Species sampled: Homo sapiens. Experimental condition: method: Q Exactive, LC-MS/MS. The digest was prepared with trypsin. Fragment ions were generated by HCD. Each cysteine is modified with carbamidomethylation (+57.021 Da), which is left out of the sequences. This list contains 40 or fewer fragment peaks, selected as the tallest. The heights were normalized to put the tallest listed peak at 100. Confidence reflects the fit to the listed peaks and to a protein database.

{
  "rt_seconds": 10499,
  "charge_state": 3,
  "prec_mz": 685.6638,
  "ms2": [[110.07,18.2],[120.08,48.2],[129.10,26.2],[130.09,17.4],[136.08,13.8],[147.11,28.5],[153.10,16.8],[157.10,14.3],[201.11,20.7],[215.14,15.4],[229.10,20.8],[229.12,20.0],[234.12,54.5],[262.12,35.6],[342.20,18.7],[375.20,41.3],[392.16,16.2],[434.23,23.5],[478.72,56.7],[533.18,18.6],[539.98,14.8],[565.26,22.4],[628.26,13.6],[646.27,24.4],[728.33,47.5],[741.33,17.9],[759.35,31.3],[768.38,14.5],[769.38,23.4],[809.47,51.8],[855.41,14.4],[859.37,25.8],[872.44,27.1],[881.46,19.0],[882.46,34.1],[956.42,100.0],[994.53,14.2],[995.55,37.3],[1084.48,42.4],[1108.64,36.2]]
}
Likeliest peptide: DSNTDILLVGAPMYMGTEK
Conf.: confident
Could also be: nothing close
Modifications: none
Theoretical neutral mass: 2053.9700 Da
Mass error: -0.2 ppm
Bonds covered: 11 of 18
Protein's organism: Homo sapiens
Neutral mass: 2053.970 Da
Labelled peaks:
  147.11 y1+
  434.23 y4+
  565.26 y5+
  728.33 y6+
  859.37 y7+
  956.42 y8+
  478.72 y8++
  1084.48 y10+
  533.18 b5+
  646.27 b6+
  759.35 b7+
  872.44 b8+
  129.10 y1-H2O+
  130.09 y1-NH3+
  628.26 b6-H2O+
  741.33 b7-H2O+
  855.41 b8-NH3+
  157.10 internal VG
  229.12 internal DI
  342.20 internal DIL
  392.16 internal PMY
  136.08 imm(Y)